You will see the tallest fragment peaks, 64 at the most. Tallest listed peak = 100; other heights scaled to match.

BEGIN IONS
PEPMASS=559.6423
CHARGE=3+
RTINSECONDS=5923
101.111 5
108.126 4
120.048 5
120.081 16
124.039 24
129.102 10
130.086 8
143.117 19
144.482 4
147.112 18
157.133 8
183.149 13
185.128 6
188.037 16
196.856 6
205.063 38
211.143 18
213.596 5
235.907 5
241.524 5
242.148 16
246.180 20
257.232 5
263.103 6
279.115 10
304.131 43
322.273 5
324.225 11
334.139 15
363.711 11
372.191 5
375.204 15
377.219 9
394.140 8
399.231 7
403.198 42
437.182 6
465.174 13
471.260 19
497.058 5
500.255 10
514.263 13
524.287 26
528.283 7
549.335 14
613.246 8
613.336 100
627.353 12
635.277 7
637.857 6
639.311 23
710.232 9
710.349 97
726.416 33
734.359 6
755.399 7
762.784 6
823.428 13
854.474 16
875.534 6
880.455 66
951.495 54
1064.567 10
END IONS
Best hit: GM[+15.9949]VVPLIAGIADFMVK
Certainty: 99%
Mods: oxidation on M2
Molecular formula: C77H129N17O20S2
Monoisotopic mass: 1675.9041 Da
Cleavages seen: 14 of 15
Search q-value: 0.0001
Precursor neutral mass: 1675.905 Da
Residues the ladder does not order: G1-M2
Peak annotations: 147.112 (y1), 246.180 (y2), 377.219 (y3), 524.287 (y4), 639.311 (y5), 710.349 (y6), 823.428 (y7), 880.455 (y8), 951.495 (y9), 1064.567 (y10), 637.857 (y12++), 205.063 (b2), 304.131 (b3), 403.198 (b4), 500.255 (b5), 613.336 (b6), 726.416 (b7), 854.474 (b9), 129.102 (y1-H2O), 130.086 (y1-NH3), 549.335 (b6-CH4SO), 375.204 (a4), 157.133 (IA-CO internal), 183.149 (PL-CO internal), 185.128 (IA internal), 211.143 (PL internal), 242.148 (IAG internal), 263.103 (DF internal), 279.115 (FM internal), 324.225 (PLI internal), 334.139 (ADF internal), 394.140 (DFM internal), 465.174 (ADFM internal), 120.081 (immonium F)

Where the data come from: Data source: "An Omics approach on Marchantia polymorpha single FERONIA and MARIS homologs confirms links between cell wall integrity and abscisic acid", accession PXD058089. The analysed material came from Marchantia polymorpha. Sample details: run type: fraction series; material: thallus with rhizoids; pooled conditions: Tak-1, Tak-2, Mpfer-1, Mpmri-1; extract: strong cation exchange fractionation; fraction: SCX fraction 7. Peptides were produced with trypsin as the protease. Tandem mass spectra were obtained on Q Exactive Plus by means of HCD fragmentation.